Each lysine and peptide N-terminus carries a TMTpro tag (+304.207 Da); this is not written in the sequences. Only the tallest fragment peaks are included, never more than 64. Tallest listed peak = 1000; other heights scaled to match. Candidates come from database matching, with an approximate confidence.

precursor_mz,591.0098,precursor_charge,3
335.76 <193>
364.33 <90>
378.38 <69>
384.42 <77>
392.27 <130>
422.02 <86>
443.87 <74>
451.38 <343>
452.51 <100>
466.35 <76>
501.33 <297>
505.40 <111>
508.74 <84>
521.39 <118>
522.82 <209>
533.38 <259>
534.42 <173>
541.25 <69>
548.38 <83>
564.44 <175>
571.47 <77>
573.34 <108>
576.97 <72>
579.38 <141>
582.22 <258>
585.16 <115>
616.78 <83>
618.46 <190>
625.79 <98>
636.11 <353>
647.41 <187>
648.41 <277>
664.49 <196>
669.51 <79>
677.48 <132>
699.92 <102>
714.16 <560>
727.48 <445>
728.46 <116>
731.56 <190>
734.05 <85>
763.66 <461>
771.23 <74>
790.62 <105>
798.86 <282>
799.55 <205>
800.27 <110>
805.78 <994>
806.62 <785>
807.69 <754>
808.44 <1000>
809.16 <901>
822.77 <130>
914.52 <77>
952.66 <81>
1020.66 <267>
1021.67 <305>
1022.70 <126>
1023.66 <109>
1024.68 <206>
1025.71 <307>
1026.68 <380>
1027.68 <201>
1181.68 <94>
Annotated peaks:
m/z 501.33: y5
m/z 727.48: y7
m/z 364.33: y7²⁺
m/z 1181.68: y11
m/z 466.35: b5²⁺
m/z 522.82: b6²⁺
m/z 571.47: b7²⁺
m/z 636.11: b8²⁺
m/z 664.49: b9²⁺
m/z 714.16: b10²⁺
m/z 763.66: b11²⁺
m/z 798.86: b12²⁺
m/z 573.34: b2-NH3
m/z 914.52: b5-NH3
m/z 585.16: precursor-H2O³⁺
m/z 728.46: y7+i
Leading candidate: ERPPFIPEGVVAR
Chance of being right: 99%
Chemical formula: C75[13C]7H132N20[15N]2O21; Calculated monoisotopic mass: 1770.0113 Da; Mass error: -2.1 ppm; Taxon: Homo sapiens; Measured neutral mass: 1770.008 Da

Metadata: Source organism: Homo sapiens. Protease for the digest: trypsin. Which instrument and fragmentation? Orbitrap Fusion Lumos and CID. The fragment scans are low resolution (about ±0.5 m/z).